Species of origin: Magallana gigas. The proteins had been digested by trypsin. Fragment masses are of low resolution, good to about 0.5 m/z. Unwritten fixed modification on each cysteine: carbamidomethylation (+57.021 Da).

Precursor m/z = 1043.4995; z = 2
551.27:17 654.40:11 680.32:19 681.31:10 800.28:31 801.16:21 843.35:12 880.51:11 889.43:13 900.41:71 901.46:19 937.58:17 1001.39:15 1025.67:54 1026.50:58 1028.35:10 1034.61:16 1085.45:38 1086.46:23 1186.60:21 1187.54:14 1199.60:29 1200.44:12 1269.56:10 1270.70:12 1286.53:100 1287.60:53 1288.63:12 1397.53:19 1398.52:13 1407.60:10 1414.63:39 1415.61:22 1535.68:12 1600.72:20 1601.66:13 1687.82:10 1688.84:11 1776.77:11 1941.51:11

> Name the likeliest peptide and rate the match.
1. VLDASWQSNGQGYEQLYK (99%)

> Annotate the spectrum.
y4	551.27
y5 +E	680.32
y6 +Y	843.35
y7 +G	900.41
y8 +Q	1028.35
y9 +G	1085.45
y10 +N	1199.60
y11 +S	1286.53
y12 +Q	1414.63
y13 +W	1600.72
y14 +S	1687.82
y16²⁺ +DA	937.58
b7	800.28
b9 +SN	1001.39
b11 +GQ	1186.60
b14 +GYE	1535.68
b16 +QL	1776.77
y11-NH3	1269.56
y12-NH3	1397.53
b6-H2O	654.40
precursor-H2O²⁺	1034.61
y5 13C	681.31
b7 13C	801.16
y7 13C	901.46
y9 13C	1086.46
b11 13C	1187.54
y10 13C	1200.44
y11 13C	1287.60
y12-NH3 13C	1398.52
y12 13C	1415.61
y13 13C	1601.66
y14 13C	1688.84

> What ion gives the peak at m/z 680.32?
What appears at m/z 680.32 is y5, namely the last 5 residues (EQLYK), charge 1+.

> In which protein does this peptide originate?
Rhodanese domain-containing protein (A0A8W8I9F3), residues 50 to 67.

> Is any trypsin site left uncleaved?
No site was missed.